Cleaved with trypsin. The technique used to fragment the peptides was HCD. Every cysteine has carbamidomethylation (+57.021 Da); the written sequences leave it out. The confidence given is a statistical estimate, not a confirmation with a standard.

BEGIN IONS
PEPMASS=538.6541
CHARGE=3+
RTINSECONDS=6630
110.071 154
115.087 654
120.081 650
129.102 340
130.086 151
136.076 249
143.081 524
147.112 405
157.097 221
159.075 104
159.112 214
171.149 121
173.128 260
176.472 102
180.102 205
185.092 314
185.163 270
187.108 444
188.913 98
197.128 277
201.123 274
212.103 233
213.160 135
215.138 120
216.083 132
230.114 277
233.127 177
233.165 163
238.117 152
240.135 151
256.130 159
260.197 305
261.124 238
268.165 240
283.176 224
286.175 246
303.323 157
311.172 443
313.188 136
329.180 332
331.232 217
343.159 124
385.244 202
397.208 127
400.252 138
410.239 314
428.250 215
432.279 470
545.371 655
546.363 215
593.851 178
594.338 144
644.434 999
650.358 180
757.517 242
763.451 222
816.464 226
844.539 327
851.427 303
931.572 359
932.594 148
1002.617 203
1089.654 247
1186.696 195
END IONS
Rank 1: AASVVPSASSLVITALK [very high, 99%]
Chemical formula: C72H128N18O23 | Calculated mass: 1612.9400 Da | Precursor mass error: +0.3 ppm | Bonds covered: 15 of 16 | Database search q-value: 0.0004 | Peptide ends: one end was not made by the enzyme
Peak assignments:
  115.09 a2
  129.10 y1-H2O
  130.09 y1-NH3
  143.08 b2
  147.11 y1
  157.10 internal PS-CO
  159.08 internal AS
  159.11 internal SV-CO
  173.13 internal SL-CO
  185.09 internal PS
  185.16 internal LV-CO
  187.11 internal SV
  197.13 internal VP
  201.12 internal SL
  212.10 b3-H2O
  213.16 internal LV
  215.14 internal IT
  230.11 b3
  238.12 internal PSA-H2O
  256.13 internal PSA
  260.20 y2
  268.17 internal SVV-H2O
  286.18 internal SVV
  311.17 b4-H2O
  329.18 b4
  331.23 y3
  343.16 internal PSAS
  385.24 internal VITA
  400.25 a5
  410.24 b5-H2O
  428.25 b5
  432.28 y4
  545.37 y5
  593.85 y12 2+
  644.43 y6
  757.52 y7
  763.45 y16-NH3 2+
  844.54 y8
  931.57 y9
  1002.62 y10
  1089.65 y11
  1186.70 y12